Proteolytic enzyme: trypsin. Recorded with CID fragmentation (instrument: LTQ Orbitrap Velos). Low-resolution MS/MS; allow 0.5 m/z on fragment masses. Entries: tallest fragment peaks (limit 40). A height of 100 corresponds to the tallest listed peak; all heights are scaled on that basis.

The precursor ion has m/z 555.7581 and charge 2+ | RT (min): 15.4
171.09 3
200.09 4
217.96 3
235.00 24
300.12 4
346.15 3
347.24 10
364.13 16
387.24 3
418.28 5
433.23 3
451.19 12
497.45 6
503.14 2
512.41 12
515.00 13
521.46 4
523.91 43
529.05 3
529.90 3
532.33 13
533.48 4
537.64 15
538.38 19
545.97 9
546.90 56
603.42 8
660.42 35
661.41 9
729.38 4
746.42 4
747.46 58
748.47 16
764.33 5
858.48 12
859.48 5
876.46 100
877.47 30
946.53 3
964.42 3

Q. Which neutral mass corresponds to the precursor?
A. 1109.502 Da [(m/z − 1.00728) × 2].

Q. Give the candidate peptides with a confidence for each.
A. SM[Oxidation]ESGANASLK - 0.99

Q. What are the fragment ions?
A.
y3 347.24
y4 418.28
y5 532.33
y6 603.42
y7 660.42
y8 747.46
y9 876.46
y10^2 512.41
b2 235.00
b3 364.13
b4 451.19
b8 764.33
b10 964.42
y8-H2O 729.38
y9-H2O 858.48
b3-H2O 346.15
b4-H2O 433.23
b8-H2O 746.42
b10-H2O 946.53
prec-H2O^2 546.90
y5 13C 533.48
y7 13C 661.41
y8 13C 748.47
y9 13C 877.47

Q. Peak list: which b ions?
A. b2, b3, b4, b8 and b10.

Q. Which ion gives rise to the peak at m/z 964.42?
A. The annotation at m/z 964.42 is b10, which stands for the first 10 residues (SMESGANASL), charge 1+.